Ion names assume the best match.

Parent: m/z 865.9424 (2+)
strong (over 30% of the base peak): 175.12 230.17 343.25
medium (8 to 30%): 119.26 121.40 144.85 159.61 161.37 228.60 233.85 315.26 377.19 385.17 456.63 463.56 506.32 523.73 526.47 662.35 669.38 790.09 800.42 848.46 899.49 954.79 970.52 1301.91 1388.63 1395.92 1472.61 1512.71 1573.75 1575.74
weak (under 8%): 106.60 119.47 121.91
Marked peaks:
m/z 175.12: y1
m/z 377.19: y3
m/z 1388.63: y12
m/z 343.25: b1
m/z 506.32: b2
m/z 669.38: b3
m/z 800.42: b4
m/z 899.49: b5
m/z 970.52: b6
m/z 315.26: a1
m/z 385.17: int PSAE
m/z 230.17: whole tag
Assignment: [TMT6plex]-LYYMVAPSAEAMR - very strong, 99%
Elemental formula: C75[13C]4H124N17[15N]O21S2; Precursor mass error: -1.8 ppm; Share of listed intensity explained: 57%; Bond coverage: 8 of 12; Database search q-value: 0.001; Protein: Pleckstrin homology-like domain family B member 1 (PHLDB1, A0A5F9DDJ2); Residues: 1543-1555; Organism: Oryctolagus cuniculus; Residues the ladder does not order: P7-E10, A11-M12

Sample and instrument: Material from Oryctolagus cuniculus was analysed. Sample details: strain: New Zealand White; material: left ventricular myocardium; tmt channels: daunorubicin-treated and saline control, 3 animals each. Protease used: trypsin. Fragmentation by HCD; spectra measured on Q Exactive.